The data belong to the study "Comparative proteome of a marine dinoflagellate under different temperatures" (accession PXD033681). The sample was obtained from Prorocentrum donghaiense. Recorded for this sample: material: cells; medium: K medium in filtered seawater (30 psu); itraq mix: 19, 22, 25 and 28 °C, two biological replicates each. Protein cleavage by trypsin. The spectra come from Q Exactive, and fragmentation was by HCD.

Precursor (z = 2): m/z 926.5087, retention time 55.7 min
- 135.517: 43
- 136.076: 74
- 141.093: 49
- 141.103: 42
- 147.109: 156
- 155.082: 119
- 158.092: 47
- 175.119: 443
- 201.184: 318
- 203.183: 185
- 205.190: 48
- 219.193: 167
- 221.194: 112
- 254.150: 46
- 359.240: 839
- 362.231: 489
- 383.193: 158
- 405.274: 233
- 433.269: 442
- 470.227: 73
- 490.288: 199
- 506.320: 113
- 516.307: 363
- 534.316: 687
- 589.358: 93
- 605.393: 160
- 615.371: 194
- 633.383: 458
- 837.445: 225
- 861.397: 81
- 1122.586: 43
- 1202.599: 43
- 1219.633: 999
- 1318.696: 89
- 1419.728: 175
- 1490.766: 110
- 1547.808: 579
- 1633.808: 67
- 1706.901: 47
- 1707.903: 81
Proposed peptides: {"(+304.21)-GATVPGVESLYDAIR": 0.99}
Modifications: an iTRAQ 8-plex tag on the N-terminus; Chemical formula: C75[13C]7H134N21[15N]O26; Monoisotopic mass: 1851.0045 Da; Intensity explained: 74%; Backbone bonds with an ion: 8 of 14; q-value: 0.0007; Stretches of unproven order: G6-E8, S9-D12, A13-I14
What each peak is: y(11) 1219.633, y(3) 359.240, b(3) 534.316, b(1) 362.231, b(4) 633.383, y(1) 175.119, b(2) 433.269, b(3)-H2O 516.307, a(2) 405.274, y(7) 837.445, b(4)-H2O 615.371, y(13) 1419.728, a(4) 605.393, int(PGVE) 383.193, int(PG) 155.082, a(3) 506.320, y(14) 1490.766, y(12) 1318.696, Y immonium 136.076, y(1)-NH3 158.092, int(VPG) 254.150, y(11)-NH3 1202.599, y(10) 1122.586